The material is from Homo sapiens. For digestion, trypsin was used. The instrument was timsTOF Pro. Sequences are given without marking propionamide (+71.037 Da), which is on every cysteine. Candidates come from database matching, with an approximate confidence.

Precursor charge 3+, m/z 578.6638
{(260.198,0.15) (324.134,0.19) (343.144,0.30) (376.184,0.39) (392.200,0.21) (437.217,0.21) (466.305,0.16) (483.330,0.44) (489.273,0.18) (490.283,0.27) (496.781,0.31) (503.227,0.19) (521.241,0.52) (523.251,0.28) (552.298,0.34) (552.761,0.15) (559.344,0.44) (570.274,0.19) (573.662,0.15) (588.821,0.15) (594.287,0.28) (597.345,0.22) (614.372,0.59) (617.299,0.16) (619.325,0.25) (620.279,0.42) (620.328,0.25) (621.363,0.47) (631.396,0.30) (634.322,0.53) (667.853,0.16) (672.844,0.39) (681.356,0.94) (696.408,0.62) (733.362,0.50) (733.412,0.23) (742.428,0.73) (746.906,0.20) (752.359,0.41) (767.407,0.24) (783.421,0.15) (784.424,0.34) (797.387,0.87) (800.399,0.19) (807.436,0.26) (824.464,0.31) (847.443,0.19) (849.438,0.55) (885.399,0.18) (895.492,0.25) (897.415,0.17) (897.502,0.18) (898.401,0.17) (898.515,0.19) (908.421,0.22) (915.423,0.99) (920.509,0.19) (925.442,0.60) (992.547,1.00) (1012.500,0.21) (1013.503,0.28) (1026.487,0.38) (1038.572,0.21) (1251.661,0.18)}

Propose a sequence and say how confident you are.
KLLQMQPAQHGEIIK [0.99]

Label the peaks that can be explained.
y9: 992.547
b12++: 681.356
b6: 742.428
y6: 696.408
b5: 614.372
y5: 559.344
b4: 483.330
int. PAQHGE: 620.279
b12-NH3++: 672.844
y10-NH3++: 552.298
y9++: 496.781
y7: 824.464
y7-NH3: 807.436
y8: 895.492
b5-NH3: 597.345
b9: 1038.572
int. HGEI: 437.217
y13++: 746.906
y11: 1251.661
b4-NH3: 466.305
y2: 260.198